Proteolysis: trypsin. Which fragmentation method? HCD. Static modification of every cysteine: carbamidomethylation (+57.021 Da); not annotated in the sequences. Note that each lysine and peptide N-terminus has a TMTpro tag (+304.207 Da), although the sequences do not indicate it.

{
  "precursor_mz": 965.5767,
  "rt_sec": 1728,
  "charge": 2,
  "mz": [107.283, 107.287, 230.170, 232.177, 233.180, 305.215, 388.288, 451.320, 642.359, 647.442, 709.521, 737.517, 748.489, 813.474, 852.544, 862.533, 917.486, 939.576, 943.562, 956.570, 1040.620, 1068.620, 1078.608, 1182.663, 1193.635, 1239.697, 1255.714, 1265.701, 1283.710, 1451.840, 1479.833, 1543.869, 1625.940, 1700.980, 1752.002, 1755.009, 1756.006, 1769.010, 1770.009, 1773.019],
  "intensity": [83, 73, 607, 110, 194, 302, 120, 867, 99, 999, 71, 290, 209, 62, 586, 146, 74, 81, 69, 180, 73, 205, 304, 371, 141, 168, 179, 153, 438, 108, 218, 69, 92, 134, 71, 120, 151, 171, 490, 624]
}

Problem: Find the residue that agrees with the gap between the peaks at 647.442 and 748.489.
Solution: The two peaks differ by 101.047; this matches threonine (T), residue mass 101.048.

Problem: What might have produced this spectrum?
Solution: KDSENTPVK - 0.99

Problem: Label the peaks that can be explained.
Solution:
y3	647.442
y1	451.320
b2	852.544
b6	1283.710
b5	1182.663
y7	1078.608
intact tag	305.215
b1	737.517
b8	1479.833
y4	748.489
b4	1068.620
precursor-H2O^2+	956.570
a6	1255.714
b6-H2O	1265.701
y5	862.533
y8	1193.635
a8	1451.840
b6^2+	642.359
b3	939.576
a4	1040.620
a1	709.521

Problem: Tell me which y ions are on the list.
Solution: y1, y3, y4, y5, y7 and y8.

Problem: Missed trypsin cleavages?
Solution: 1, after K1.